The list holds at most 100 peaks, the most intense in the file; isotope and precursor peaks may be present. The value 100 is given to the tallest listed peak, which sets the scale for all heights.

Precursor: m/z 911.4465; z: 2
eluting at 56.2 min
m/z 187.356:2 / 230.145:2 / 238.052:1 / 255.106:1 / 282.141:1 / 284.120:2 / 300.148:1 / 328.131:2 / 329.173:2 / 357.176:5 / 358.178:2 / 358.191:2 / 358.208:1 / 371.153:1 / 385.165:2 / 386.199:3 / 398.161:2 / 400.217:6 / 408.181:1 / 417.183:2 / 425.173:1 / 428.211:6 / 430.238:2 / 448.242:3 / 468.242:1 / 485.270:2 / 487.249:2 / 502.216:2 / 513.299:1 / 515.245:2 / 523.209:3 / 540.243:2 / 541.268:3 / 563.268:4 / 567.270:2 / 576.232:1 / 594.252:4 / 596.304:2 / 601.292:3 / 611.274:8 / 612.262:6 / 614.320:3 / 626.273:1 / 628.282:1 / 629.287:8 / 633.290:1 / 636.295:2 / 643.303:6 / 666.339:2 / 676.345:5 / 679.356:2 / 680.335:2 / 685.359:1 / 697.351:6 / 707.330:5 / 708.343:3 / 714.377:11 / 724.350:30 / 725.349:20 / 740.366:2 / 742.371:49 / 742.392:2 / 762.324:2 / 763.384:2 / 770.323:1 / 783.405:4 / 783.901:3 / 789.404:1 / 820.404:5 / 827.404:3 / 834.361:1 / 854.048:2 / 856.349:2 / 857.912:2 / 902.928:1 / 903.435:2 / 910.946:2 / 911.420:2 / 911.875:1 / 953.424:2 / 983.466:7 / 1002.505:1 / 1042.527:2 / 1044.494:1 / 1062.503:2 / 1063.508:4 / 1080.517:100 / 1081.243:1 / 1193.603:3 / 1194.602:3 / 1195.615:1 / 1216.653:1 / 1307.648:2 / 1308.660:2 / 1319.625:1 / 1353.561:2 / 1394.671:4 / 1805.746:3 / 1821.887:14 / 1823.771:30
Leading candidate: GAEVASNIPYGSLDEATK (99%)
Modified residues: none | Formula: C78H124N20O30 | Calculated monoisotopic mass: 1820.8792 Da | Precursor mass error: -0.4 ppm | Matched intensity: 55% | Backbone bonds with an ion: 11 of 17 | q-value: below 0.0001 | Protein match: trypsin (CfI-A, Q8QGV1) | Position in protein: 157-174 | Observed mass: 1820.878 Da
What each peak is:
- y4, 448.24
- y5, 563.27
- y6, 676.35
- y7, 763.38
- y8, 820.40
- y9, 983.47
- y10, 1080.52
- y11, 1193.60
- y12, 1307.65
- y13, 1394.67
- b4, 357.18
- b5, 428.21
- b6, 515.25
- b7, 629.29
- b8, 742.37
- y10-H2O, 1062.50
- b7-H2O, 611.27
- b7-NH3, 612.26
- a5, 400.22
- a6, 487.25
- a7, 601.29
- a8, 714.38
- parent-NH3^2, 902.93
- parent, 1821.89
- internal PYGSLD, 633.29
- b4+i, 358.18
- parent-NH3^2+i, 903.44
- y11+i, 1194.60
- y11+2i, 1195.62
- y12+i, 1308.66

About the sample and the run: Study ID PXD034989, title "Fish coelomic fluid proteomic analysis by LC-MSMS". The enzyme used for digestion was trypsin. MS/MS acquired on timsTOF Pro.